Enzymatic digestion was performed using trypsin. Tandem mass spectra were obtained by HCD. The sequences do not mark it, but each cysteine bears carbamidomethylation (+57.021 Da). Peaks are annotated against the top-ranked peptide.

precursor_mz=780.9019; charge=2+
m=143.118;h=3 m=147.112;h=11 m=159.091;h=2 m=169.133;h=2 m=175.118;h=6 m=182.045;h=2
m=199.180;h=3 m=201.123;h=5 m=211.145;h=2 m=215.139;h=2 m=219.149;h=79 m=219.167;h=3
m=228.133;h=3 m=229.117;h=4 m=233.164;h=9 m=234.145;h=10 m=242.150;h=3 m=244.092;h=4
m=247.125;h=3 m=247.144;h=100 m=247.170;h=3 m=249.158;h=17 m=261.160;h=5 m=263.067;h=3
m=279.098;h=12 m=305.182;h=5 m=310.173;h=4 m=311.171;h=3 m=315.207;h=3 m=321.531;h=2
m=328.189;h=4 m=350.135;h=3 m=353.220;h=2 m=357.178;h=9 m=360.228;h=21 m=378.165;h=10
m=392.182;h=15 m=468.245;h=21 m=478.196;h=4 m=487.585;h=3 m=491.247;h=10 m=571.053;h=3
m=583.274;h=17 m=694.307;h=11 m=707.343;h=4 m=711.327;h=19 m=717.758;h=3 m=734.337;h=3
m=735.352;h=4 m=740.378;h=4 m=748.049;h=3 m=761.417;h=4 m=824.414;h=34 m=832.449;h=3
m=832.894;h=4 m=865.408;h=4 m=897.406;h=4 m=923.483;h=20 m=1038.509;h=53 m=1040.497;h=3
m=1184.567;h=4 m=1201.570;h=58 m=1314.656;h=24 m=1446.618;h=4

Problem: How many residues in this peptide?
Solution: It has 13 residues.

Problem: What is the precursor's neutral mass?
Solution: 1559.789 Da, obtained as 2 × (m/z − 1.00728).

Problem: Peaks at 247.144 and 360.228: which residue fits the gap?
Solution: The residue matching the gap of 113.084 is leucine or isoleucine (L/I), residue mass 113.084.

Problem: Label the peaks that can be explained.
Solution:
| m/z | ion |
|---|---|
| 147.112 | y1 +K |
| 234.145 | y2 +S |
| 305.182 | y3 +A |
| 468.245 | y4 +Y |
| 583.274 | y5 +D |
| 711.327 | y6 +Q |
| 824.414 | y7 +L |
| 923.483 | y8 +V |
| 1038.509 | y9 +D |
| 1201.570 | y10 +Y |
| 1314.656 | y11 +L |
| 247.144 | b2 +VF |
| 360.228 | b3 +L |
| 694.307 | y6-NH3 |
| 219.149 | a2 |
| 233.164 | internal FL-CO |
| 242.150 | internal LQ |
| 244.092 | internal QD |
| 261.160 | internal FL |
| 279.098 | internal YD |
| 328.189 | internal DVL |
| 350.135 | internal DYA |
| 357.178 | internal LQD |
| 378.165 | internal YDV |
| 392.182 | internal LYD |
| 478.196 | internal QDYA |
| 491.247 | internal LYDV |

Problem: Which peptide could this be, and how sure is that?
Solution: VFLYDVLQDYASK
Assignment confidence: high

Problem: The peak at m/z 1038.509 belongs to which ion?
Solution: For m/z 1038.509, the assignment is y9: the last 9 residues (DVLQDYASK), charge 1+.

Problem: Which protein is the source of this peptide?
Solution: Transmembrane protein (AZI85_13525, A0A150WBX9, Bdellovibrio bacteriovorus), residues 213 to 225; number of other genes with the same peptide: 1.

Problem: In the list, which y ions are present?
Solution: y1, y2, y3, y4, y5, y6, y7, y8, y9, y10 and y11.

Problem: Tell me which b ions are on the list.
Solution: b2 and b3.